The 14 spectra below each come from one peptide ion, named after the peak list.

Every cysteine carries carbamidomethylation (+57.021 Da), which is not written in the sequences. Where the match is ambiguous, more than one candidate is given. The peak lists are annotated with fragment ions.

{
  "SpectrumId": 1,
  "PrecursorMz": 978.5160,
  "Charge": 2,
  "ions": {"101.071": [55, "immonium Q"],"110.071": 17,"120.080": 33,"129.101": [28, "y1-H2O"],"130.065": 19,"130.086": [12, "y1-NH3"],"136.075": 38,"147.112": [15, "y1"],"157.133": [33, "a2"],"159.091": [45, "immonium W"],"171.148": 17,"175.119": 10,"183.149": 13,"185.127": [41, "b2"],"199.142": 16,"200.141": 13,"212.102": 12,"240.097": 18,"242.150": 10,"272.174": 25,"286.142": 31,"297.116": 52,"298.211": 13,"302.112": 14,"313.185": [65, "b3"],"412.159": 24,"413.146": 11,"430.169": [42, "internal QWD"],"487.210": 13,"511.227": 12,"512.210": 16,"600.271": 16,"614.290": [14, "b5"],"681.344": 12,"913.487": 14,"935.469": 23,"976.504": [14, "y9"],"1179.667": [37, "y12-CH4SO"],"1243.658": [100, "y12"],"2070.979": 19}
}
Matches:
#1 AIQWDVPGLGLNEVAM[+15.9949]VK (confidence 90%)
Modified residues: oxidation on M16
Monoisotopic mass: 1955.0186 Da
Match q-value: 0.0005
Order taken from the database: A1-I2, W4-D5, P7-L9, G10-V17

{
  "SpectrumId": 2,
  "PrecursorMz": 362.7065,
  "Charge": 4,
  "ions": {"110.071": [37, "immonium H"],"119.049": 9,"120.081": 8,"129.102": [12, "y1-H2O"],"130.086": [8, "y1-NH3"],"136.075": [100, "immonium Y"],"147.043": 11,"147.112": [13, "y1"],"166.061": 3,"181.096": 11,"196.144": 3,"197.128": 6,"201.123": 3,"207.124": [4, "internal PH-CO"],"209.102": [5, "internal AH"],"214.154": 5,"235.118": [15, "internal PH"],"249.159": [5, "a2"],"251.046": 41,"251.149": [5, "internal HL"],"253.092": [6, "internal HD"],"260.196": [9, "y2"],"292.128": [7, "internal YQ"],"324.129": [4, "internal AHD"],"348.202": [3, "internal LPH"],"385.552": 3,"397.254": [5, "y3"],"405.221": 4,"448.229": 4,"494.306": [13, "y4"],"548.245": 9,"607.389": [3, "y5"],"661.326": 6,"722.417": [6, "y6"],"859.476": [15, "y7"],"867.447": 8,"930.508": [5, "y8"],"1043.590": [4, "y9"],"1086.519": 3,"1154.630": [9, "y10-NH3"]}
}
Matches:
#1 IYQIAHDLPHLK (confidence 99%)
Modified residues: none
Monoisotopic mass: 1446.7983 Da
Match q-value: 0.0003
Order taken from the database: I1-Q3

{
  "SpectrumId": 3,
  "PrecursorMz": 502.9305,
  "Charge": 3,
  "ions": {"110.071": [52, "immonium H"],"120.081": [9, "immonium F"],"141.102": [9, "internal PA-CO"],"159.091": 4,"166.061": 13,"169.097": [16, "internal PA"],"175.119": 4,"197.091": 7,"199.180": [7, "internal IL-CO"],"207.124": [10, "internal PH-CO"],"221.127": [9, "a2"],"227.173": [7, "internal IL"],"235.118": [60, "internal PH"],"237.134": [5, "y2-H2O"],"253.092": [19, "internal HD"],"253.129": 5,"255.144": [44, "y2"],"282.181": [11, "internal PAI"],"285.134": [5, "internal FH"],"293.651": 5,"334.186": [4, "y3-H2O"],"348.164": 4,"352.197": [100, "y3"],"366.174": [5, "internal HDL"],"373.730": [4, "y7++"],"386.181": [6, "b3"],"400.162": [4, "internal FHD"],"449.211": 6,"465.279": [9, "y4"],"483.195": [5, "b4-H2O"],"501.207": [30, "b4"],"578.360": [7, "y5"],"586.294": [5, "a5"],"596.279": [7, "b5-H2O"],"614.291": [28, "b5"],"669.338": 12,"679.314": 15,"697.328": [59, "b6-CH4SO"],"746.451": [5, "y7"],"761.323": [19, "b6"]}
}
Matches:
#1 TFHDLM[+15.9949]PAILPHV (confidence 99%)
Modified residues: oxidation on M6
Monoisotopic mass: 1505.7701 Da
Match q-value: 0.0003
Order taken from the database: T1-H3, P7-A8, H12-V13

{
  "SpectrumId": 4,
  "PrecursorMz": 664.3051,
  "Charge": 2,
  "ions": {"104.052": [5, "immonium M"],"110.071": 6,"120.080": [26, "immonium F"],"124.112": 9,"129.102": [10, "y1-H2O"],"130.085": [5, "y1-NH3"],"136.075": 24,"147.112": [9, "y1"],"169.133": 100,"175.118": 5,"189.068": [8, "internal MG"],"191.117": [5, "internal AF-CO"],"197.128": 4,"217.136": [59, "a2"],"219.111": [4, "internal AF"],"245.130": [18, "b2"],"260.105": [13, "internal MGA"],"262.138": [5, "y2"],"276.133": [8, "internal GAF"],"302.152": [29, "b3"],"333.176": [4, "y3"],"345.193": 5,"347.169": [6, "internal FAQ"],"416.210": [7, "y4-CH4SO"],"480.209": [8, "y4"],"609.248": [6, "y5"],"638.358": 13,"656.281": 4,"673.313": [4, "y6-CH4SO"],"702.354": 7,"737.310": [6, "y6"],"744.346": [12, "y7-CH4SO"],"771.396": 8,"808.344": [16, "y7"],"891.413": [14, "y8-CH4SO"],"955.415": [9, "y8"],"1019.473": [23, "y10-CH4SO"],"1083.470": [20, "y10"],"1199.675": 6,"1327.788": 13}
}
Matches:
#1 LMGAFAQEM[+15.9949]ADK (confidence 99%)
Modified residues: oxidation on M9
Monoisotopic mass: 1326.5948 Da
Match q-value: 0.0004
Order taken from the database: L1-M2

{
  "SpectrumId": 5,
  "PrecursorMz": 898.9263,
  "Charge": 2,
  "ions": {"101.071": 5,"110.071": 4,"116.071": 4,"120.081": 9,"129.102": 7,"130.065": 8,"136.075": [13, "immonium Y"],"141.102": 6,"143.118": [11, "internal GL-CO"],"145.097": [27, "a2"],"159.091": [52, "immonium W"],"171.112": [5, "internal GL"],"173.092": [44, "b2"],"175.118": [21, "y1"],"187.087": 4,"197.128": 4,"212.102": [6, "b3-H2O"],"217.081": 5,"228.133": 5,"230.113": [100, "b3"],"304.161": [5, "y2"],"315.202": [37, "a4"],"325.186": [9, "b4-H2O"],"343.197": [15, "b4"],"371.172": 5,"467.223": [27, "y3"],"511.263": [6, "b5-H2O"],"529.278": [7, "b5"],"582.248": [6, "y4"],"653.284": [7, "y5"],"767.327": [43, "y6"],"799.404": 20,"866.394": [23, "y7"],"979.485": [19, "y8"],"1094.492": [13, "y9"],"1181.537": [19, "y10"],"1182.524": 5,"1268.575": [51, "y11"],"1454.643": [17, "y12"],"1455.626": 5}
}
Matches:
#1 TAGLWSSDLVNADYER (confidence 99%)
Modified residues: none
Monoisotopic mass: 1795.8377 Da
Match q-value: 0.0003
Order taken from the database: T1-A2

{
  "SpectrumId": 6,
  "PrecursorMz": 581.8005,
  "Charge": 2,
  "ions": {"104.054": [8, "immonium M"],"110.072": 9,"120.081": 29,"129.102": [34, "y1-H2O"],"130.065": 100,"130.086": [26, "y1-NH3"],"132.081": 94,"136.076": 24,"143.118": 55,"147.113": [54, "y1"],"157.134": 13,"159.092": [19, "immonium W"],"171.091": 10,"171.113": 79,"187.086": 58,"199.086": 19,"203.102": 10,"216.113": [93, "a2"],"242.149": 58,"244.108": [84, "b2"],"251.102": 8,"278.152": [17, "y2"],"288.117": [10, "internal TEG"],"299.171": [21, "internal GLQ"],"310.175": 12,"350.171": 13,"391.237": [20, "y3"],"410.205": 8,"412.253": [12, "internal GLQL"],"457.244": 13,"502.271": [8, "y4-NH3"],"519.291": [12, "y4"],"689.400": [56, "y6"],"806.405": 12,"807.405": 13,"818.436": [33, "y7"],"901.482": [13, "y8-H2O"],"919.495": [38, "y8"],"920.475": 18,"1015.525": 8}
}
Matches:
#1 GWTEGLQLMK (confidence 99%)
Modified residues: none
Monoisotopic mass: 1161.5852 Da
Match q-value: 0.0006
Order taken from the database: G1-W2, G5-L6

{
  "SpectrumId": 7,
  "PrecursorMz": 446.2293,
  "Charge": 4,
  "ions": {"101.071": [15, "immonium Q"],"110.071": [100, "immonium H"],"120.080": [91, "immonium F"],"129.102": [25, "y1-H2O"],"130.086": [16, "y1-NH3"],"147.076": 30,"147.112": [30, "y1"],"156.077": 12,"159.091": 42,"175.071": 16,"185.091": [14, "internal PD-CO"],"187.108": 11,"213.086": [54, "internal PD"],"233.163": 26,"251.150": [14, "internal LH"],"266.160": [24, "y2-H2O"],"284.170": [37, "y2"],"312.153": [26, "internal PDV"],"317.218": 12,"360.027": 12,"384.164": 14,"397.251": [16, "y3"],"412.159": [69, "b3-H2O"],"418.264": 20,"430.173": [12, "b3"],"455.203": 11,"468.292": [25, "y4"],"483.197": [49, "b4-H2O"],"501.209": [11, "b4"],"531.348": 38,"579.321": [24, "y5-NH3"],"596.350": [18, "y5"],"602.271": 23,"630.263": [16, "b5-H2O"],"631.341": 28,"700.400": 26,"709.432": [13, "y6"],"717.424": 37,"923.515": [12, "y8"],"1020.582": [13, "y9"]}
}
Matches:
#1 EYHAFNPDVIQALHK (confidence 99%)
Modified residues: none
Monoisotopic mass: 1780.8897 Da
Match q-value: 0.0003
Order taken from the database: E1-H3, F5-N6, D8-V9

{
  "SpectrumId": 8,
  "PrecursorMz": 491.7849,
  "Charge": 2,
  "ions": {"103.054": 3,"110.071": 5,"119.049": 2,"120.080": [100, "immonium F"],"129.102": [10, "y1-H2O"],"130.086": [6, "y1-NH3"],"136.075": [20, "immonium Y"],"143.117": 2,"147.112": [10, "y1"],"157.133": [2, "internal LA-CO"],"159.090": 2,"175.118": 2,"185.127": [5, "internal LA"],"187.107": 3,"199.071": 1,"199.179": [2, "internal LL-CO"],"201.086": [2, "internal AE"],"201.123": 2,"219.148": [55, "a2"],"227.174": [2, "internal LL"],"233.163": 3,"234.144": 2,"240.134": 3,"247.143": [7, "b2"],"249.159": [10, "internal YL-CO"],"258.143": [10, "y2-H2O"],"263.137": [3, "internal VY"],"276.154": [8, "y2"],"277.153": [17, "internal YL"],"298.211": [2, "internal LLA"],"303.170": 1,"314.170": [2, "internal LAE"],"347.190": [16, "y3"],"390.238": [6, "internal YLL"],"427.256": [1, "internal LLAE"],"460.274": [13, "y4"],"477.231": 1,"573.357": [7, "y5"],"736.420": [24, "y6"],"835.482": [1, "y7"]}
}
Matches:
#1 FVYLLAEK (confidence 99%)
Modified residues: none
Monoisotopic mass: 981.5535 Da
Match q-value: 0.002
Order taken from the database: none

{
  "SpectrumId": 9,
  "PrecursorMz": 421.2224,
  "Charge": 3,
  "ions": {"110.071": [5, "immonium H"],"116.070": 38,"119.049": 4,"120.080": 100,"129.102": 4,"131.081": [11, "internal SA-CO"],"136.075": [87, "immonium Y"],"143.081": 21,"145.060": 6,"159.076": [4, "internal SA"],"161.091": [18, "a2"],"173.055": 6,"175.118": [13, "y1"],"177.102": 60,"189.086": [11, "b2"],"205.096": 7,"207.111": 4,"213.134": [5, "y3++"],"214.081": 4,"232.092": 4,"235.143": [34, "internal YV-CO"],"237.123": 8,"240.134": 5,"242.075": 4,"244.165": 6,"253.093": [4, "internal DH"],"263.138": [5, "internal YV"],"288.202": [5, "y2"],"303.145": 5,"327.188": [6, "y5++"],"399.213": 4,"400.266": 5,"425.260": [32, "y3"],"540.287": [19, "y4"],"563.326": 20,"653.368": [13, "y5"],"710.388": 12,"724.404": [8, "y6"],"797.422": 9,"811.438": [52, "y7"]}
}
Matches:
#1 STYVSAIDHIR (confidence 99%)
Modified residues: none
Monoisotopic mass: 1260.6463 Da
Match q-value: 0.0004
Order taken from the database: S1-T2, Y3-V4

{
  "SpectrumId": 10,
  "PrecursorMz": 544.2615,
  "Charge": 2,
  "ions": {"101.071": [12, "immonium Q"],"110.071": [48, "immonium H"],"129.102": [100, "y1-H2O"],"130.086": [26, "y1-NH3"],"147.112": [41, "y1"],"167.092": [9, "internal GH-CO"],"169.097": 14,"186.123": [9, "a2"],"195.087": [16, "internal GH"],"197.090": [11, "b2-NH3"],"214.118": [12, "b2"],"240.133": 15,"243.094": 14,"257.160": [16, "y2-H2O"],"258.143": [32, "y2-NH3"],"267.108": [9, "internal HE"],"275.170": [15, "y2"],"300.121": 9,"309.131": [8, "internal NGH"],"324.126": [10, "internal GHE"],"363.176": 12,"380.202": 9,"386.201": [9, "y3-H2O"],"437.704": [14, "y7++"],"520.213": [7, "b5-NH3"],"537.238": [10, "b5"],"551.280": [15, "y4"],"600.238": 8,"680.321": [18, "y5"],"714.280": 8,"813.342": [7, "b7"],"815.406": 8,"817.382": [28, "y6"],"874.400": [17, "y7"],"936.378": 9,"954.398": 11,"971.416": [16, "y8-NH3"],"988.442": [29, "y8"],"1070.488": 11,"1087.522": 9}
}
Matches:
#1 VNGHEFEQK (confidence 99%)
Modified residues: none
Monoisotopic mass: 1086.5094 Da
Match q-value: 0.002
Order taken from the database: F6-E7

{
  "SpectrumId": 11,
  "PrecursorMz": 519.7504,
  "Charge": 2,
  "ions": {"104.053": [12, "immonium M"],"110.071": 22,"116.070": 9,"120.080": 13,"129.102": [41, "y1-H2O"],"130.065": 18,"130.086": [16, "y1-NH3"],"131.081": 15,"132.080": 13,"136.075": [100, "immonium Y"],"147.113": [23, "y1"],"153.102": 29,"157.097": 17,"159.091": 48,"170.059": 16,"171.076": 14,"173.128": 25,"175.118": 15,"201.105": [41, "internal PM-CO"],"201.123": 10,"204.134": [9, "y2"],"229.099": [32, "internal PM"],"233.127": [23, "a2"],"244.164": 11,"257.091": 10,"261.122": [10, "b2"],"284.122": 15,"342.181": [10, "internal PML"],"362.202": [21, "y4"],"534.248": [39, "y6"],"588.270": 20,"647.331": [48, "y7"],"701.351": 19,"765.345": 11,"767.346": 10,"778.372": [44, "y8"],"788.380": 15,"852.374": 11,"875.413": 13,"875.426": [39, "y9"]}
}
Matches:
#1 YPMLGDGTGK (confidence 99%)
Modified residues: none
Monoisotopic mass: 1037.4852 Da
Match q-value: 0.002
Order taken from the database: G5-D6, G7-T8

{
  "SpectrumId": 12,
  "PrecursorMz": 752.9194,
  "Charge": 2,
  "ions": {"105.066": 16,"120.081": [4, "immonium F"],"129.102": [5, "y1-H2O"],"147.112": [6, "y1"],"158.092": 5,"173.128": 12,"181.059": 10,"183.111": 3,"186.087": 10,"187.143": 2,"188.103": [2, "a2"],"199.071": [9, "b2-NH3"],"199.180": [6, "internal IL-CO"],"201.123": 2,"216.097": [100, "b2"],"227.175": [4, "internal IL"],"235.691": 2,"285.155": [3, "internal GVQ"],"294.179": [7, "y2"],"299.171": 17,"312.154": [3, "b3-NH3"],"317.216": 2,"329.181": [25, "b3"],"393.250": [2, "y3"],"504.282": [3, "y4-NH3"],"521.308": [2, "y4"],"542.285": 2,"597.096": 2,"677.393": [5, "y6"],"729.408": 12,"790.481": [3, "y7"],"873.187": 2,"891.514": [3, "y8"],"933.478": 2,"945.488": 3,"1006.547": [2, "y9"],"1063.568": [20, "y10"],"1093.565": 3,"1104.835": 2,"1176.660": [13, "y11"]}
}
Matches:
#1 SQILGDTLGVQVFK (confidence 99%)
Modified residues: none
Monoisotopic mass: 1503.8297 Da
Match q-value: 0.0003
Order taken from the database: S1-Q2, G9-V10

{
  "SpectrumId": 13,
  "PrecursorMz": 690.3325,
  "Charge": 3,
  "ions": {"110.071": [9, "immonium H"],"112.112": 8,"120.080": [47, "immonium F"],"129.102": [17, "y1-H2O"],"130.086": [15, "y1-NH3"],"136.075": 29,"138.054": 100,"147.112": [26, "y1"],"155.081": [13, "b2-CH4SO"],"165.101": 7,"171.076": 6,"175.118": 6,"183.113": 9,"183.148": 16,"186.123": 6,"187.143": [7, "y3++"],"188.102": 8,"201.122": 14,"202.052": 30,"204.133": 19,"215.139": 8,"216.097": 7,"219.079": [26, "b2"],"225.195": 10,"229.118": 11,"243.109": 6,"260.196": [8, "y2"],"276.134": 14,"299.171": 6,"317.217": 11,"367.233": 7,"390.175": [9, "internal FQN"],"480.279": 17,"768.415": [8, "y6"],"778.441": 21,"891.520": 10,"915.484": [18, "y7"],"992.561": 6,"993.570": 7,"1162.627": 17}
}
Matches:
#1 AM[+15.9949]FQNMTNSLFEHELIK (confidence 90%)
Modified residues: oxidation on M2
Monoisotopic mass: 2067.9758 Da
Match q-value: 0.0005
Order taken from the database: A1-M2, F3-L10, E12-E14

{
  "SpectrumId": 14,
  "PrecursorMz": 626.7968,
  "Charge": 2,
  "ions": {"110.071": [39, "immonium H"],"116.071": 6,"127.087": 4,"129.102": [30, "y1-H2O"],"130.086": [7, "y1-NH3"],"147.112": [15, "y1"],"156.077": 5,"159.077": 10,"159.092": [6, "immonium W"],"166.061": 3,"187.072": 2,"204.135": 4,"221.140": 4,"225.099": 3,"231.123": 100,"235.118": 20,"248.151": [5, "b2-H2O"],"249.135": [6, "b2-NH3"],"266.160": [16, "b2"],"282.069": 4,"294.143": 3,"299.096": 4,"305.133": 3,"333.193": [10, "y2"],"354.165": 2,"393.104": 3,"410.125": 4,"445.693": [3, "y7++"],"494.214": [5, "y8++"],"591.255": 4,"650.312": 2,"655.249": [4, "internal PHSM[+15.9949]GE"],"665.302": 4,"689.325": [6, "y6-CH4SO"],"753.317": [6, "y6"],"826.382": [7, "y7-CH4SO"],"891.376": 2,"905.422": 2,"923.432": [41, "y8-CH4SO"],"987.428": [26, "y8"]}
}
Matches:
#1 KHPHSM[+15.9949]GEWK (confidence 99%)
Modified residues: oxidation on M6
Monoisotopic mass: 1251.5819 Da
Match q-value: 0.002
Order taken from the database: K1-H2, S5-E8

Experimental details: Digestion enzyme: trypsin. For these measurements the instrument was Q Exactive. Note that fragments of known charge are reported as if singly charged.